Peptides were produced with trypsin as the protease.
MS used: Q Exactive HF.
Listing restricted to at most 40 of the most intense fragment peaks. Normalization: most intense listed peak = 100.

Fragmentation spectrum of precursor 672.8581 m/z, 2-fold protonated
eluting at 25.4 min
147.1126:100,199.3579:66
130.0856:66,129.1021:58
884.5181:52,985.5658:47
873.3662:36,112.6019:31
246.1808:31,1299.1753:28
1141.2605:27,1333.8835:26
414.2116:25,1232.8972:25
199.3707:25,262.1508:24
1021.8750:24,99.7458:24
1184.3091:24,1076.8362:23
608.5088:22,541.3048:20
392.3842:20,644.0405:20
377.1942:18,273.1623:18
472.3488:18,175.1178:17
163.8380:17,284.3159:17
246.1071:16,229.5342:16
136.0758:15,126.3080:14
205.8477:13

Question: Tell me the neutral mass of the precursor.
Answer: The value is 1343.702 Da, the product of (m/z − 1.00728) and 2.

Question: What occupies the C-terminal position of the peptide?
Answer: The residue is lysine (K).

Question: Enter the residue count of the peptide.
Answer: 13 residues.

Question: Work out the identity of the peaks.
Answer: 129.1021 y(1)-H2O, 130.0856 y(1)-NH3, 147.1126 y(1), 246.1071 b(3), 246.1808 y(2), 472.3488 y(4), 541.3048 y(10)-H2O(2+), 873.3662 b(9), 884.5181 y(8), 985.5658 y(9)

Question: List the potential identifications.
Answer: SGTNTSSHTLLVK
Estimated confidence: 99%
Close rivals: n/a

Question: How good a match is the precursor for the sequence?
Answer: The computed m/z is 672.8595; the error is therefore -2.1 ppm.

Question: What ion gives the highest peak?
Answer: m/z 147.1126: y(1), the last residue (K), charge 1+.